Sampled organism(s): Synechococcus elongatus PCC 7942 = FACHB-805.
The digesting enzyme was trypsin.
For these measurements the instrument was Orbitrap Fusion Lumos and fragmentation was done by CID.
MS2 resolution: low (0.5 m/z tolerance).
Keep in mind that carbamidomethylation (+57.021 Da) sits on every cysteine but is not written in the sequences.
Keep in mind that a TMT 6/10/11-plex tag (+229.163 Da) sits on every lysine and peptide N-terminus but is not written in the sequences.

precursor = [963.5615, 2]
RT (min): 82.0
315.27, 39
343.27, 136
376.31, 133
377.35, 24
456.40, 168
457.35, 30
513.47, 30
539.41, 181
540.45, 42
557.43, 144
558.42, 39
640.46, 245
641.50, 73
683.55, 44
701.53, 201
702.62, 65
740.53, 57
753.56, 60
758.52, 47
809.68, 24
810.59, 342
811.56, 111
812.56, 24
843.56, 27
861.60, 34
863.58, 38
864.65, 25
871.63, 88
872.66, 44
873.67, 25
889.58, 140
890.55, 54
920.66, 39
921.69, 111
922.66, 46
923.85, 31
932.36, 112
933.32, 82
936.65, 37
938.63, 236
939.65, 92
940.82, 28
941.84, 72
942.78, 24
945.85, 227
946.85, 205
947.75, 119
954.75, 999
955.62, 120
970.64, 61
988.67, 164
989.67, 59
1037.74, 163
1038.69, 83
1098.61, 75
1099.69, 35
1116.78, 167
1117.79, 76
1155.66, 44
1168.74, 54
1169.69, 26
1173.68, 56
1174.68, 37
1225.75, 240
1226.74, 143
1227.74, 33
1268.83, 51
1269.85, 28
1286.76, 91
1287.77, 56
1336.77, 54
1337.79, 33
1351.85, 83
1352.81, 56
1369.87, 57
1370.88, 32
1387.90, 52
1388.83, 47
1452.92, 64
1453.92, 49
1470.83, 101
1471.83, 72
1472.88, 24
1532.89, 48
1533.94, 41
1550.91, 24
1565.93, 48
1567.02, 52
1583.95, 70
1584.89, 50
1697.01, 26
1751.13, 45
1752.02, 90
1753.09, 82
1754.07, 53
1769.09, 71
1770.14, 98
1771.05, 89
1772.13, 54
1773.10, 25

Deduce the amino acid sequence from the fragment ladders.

Since the precursor at m/z 963.5615 has charge 2+, its neutral mass is 1925.108 Da.

From the C-terminus, the y series, with water plus one proton (19.018) as its origin:
y1 376.31: +357.29 = K(+229.16)
y3 640.46: +264.15 = a mass that would fit T + Y
y4 753.56: +113.10 = L/I
y5 810.59: +57.03 = G
y6 938.63: +128.04 = Q
y7 1037.74: +99.11 = V
y? 1470.83: +433.09 = an unassigned stretch
y? 1583.95: +113.12 = L/I
From the final y ion to the full peptide (MH+): 342.17 = L/I with the terminal +229.16

b series read N-terminus first; origin at a proton (1.007):
b1 343.27: +342.26 = L/I with the terminal +229.16
b2 456.40: +113.13 = L/I
b3 557.43: +101.03 = T
b? 889.58: +332.15 = an unassigned stretch
b? 988.67: +99.09 = V
b? 1116.78: +128.11 = Q
b? 1173.68: +56.90 = G
b? 1286.76: +113.08 = L/I
b? 1387.90: +101.14 = T
b? 1550.91: +163.01 = Y
From the final b ion to the full peptide (MH+, water subtracted): 357.20 = K(+229.16)

Together the steps give LLT[gap 332.15]VQGLTYK, with each open stretch written as its mass. L is written for L/I.

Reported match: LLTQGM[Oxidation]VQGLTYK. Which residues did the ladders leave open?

332.15 = QGM[Oxidation] (calculated 332.115)
Whole peptide: calculated 1925.106 Da, measured 1925.108.

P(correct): 99%
Marked peaks: 315.27 = a1, 343.27 = b1, 376.31 = y1, 377.35 = y1 iso1, 456.40 = b2, 457.35 = b2 iso1, 539.41 = y2 or b3-18, 557.43 = b3, 558.42 = b3 iso1, 640.46 = y3, 641.50 = y3 iso1, 753.56 = y4, 810.59 = y5, 811.56 = y5 iso1, 861.60 = a6, 871.63 = b6-18, 889.58 = b6, 890.55 = b6 iso1, 920.66 = y6-18, 921.69 = y6-17, 922.66 = y6-17 iso1, 938.63 = y6, 939.65 = y6 iso1, 954.75 = parent-18^2, 970.64 = b7-18, 988.67 = b7, 989.67 = b7 iso1, 1037.74 = y7, 1038.69 = y7 iso1, 1098.61 = b8-18, 1116.78 = b8, 1117.79 = b8 iso1, 1155.66 = b9-18, 1173.68 = b9, 1174.68 = b9 iso1, 1268.83 = b10-18, 1286.76 = b10, 1287.77 = b10 iso1, 1351.85 = y10-18, 1387.90 = b11, 1388.83 = b11 iso1, 1452.92 = y11-18, 1470.83 = y11, 1471.83 = y11 iso1, 1532.89 = b12-18, 1550.91 = b12, 1565.93 = y12-18, 1583.95 = y12, 1584.89 = y12 iso1